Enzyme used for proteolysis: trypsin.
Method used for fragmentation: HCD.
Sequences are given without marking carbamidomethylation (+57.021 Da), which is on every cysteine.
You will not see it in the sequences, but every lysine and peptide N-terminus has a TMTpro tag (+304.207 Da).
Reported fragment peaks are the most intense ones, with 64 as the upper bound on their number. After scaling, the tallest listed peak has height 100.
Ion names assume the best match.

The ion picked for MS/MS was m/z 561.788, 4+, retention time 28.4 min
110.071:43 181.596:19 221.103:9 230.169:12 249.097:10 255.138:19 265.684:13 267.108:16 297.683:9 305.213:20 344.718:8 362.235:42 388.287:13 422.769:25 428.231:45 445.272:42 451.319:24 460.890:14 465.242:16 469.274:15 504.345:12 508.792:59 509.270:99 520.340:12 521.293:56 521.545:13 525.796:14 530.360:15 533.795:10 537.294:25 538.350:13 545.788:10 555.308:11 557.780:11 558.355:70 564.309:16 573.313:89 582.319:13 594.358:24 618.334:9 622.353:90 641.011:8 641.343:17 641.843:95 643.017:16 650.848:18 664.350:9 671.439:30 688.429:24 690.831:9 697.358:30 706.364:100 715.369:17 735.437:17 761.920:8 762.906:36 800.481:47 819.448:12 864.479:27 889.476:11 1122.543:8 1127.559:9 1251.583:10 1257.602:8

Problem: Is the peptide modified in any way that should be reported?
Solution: Yes, it carries oxidation on M2 and phosphorylation on S13.

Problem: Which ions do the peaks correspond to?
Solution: y10-H3PO4 2+ = 706.36; b2 = 509.27; y9-H3PO4 2+ = 641.84; b3 = 622.35; y8-H3PO4 2+ = 573.31; b3-CH4SO = 558.36; y7-H3PO4 2+ = 508.79; b5-CH4SO = 800.48; imm. H = 110.07; b2-CH4SO = 445.27; b1 = 362.24; y11-H3PO4 2+ = 762.91; b4-CH4SO = 671.44; b5 = 864.48; precursor-H3PO4 4+ = 537.29; y5-H3PO4 2+ = 422.77; y4-H3PO4 = 688.43; a3 = 594.36; y1 = 451.32; whole tag = 305.21; b4 = 735.44; internal EH = 267.11; y9 3+ = 460.89; y2-H3PO4 = 520.34; y12-H3PO4 2+ = 819.45; y7 2+ = 557.78; internal EH-H2O = 249.10; precursor-CH4SO 4+ = 545.79; y9 2+ = 690.83; y4-H3PO4 2+ = 344.72

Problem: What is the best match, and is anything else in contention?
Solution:
* GM[Oxidation]IIEHEGDRPAS[Phospho]K (0.99)